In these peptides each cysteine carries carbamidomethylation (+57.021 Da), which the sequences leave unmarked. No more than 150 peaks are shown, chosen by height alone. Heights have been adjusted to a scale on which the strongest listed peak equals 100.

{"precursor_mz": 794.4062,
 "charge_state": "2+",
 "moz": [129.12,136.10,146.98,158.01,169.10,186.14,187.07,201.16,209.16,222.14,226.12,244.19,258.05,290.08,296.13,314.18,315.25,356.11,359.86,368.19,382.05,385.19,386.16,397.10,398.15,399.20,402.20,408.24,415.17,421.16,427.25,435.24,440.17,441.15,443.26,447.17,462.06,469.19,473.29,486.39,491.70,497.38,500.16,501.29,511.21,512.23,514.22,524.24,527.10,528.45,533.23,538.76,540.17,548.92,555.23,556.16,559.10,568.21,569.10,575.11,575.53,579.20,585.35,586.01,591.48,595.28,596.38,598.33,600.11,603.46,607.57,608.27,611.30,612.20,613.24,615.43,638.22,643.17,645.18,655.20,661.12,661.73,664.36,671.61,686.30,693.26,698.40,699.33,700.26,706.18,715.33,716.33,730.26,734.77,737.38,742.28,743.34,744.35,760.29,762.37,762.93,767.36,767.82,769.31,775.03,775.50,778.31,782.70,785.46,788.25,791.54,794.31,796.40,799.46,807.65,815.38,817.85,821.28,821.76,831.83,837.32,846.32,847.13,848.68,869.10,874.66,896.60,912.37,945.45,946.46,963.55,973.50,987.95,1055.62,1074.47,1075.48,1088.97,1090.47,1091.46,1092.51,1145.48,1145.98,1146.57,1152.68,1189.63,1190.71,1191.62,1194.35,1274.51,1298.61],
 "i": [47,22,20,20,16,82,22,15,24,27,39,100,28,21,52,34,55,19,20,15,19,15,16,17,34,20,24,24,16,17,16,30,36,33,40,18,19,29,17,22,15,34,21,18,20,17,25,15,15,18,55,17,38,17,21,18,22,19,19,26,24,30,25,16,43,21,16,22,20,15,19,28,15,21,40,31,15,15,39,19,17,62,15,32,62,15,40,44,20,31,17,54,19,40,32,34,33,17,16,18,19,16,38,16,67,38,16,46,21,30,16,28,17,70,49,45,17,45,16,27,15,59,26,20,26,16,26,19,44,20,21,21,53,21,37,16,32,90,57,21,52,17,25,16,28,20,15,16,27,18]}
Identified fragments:
| m/z | ion |
|---|---|
| 129.12 | y1-18 |
| 146.98 | y1 |
| 158.01 | a2 |
| 169.10 | b2-17 |
| 186.14 | b2 |
| 226.12 | y2-18 |
| 244.19 | y2 |
| 296.13 | b3-18 |
| 314.18 | b3 |
| 315.25 | y3 |
| 385.19 | y4-17 |
| 402.20 | y4 |
| 443.26 | b4 |
| 514.22 | b5 |
| 533.23 | y5 |
| 643.17 | b6 |
| 742.28 | b7 |
| 775.50 | y7 |
| 785.46 | prec-18^2+ |
| 846.32 | y8 |
| 847.13 | y8 M+1 |
| 945.45 | y9 |
| 946.46 | y9 M+1 |
| 1055.62 | b10 |
| 1074.47 | y10 |
| 1075.48 | y10 M+1 |
| 1145.48 | y11 |
| 1274.51 | y12 |
Best hit: GKQEAEVAIEMSAPK
Estimated probability: 99%
Mods: none
Calculated monoisotopic mass: 1586.7974 Da
Error: +0.3 ppm
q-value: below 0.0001
Taxon: Trichodesmium erythraeum
Observed mass: 1586.798 Da
Stretches of unproven order: G1-K2, I9-E10

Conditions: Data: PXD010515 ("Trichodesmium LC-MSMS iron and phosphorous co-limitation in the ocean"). The biological material was derived from Trichodesmium erythraeum IMS101. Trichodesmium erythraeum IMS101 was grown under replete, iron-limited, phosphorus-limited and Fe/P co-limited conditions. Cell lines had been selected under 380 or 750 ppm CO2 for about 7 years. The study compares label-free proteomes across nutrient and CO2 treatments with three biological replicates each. Experimental condition: strain: IMS101. Proteolysis was carried out with trypsin. Run on Orbitrap Fusion. Fragments were measured at unit resolution, so match them within 0.5 m/z.